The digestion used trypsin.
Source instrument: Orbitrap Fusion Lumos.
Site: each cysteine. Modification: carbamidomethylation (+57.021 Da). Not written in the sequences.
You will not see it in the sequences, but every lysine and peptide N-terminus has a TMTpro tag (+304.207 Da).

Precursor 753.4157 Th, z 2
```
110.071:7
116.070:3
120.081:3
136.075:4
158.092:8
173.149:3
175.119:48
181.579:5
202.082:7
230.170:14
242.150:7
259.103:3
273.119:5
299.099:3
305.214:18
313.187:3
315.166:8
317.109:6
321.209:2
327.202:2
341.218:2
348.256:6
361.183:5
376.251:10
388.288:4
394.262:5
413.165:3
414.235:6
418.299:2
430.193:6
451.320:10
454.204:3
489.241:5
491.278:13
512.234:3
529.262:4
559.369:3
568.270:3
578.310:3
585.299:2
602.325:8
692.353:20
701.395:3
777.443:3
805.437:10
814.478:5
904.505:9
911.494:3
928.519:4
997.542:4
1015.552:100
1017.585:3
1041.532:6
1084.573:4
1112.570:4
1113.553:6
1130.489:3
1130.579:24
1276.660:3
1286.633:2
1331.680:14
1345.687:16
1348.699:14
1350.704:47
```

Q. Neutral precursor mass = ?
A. Evaluating 2 × (m/z − 1.00728) gives 1504.817 Da.

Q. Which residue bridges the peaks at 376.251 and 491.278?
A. gap=115.027; residue=asparagine (N) with deamidation; residue mass=115.027

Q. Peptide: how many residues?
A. Peptide length = 11 residues.

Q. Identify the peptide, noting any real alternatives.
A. AN[+0.9840]SNLVLQADR
How sure: 0.99
Lower-ranked matches: none close

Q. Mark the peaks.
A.
- y(1)-NH3, 158.092
- y(1), 175.119
- int(SN), 202.082
- int(LQ), 242.150
- y(2)-NH3, 273.119
- int(N[+0.9840]SN-H2O), 299.099
- intact tag, 305.214
- int(LQA), 313.187
- int(SNL), 315.166
- int(N[+0.9840]SN), 317.109
- int(NLV), 327.202
- int(VLQ), 341.218
- a(1), 348.256
- y(3), 361.183
- b(1), 376.251
- int(SNLV), 414.235
- int(N[+0.9840]SNL), 430.193
- y(4), 489.241
- b(2), 491.278
- b(3), 578.310
- y(5)-NH3, 585.299
- y(5), 602.325
- b(4), 692.353
- y(6), 701.395
- a(5), 777.443
- b(5), 805.437
- y(7), 814.478
- b(6), 904.505
- y(8)-NH3, 911.494
- y(8), 928.519
- y(9)-H2O, 997.542
- y(9), 1015.552
- b(7), 1017.585
- y(10)-H2O, 1112.570
- y(10)-NH3, 1113.553
- y(10), 1130.579

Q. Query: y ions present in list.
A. y1, y3, y4, y5, y6, y7, y8, y9 and y10.

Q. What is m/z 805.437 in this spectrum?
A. That peak, m/z 805.437, is b(5): the first 5 residues (ANSNL), charge 1+.

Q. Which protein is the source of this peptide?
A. U5 small nuclear ribonucleoprotein 200 kDa helicase (Snrnp200, Q6P4T2), residues 15 to 25.

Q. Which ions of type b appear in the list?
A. b1, b2, b3, b4, b5, b6 and b7.